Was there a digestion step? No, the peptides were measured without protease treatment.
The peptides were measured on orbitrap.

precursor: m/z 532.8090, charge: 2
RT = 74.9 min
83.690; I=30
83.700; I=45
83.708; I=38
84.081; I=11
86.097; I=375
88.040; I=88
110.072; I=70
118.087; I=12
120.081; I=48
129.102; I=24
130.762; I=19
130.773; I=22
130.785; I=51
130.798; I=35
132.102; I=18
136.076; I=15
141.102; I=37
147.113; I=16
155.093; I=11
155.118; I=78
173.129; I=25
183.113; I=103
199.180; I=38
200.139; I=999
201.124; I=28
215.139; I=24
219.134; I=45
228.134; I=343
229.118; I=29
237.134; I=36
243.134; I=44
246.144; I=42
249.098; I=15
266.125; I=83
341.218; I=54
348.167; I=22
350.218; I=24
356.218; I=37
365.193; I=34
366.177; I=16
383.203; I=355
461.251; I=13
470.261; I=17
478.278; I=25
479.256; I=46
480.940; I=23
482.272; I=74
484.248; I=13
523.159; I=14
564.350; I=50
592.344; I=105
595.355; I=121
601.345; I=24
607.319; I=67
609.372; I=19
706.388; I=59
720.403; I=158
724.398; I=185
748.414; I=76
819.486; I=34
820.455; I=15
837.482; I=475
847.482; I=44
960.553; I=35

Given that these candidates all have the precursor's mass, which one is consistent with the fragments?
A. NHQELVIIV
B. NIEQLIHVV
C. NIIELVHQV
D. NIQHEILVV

The answer is C. b and y ions matched: 1 for A, 3 for B, 10 for C and 3 for D.

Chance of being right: 0.99
Marked peaks: a2 = 200.139, y7 = 837.482, immonium L/I = 86.097, y3 = 383.203, b2 = 228.134, y6 = 724.398, y5 = 595.355, internal-HQ = 266.125, y4 = 482.272, immonium H = 110.072, y6-H2O = 706.388, b3 = 341.218, internal-IE = 243.134, y2 = 246.144, internal-IIE = 356.218, internal-VH = 237.134, y3-H2O = 365.193, y2-NH3 = 229.118, internal-LVHQ = 478.278, internal-IE-CO = 215.139, internal-LVH = 350.218, b4 = 470.261, y3-NH3 = 366.177, y7-NH3 = 820.455, y1 = 118.087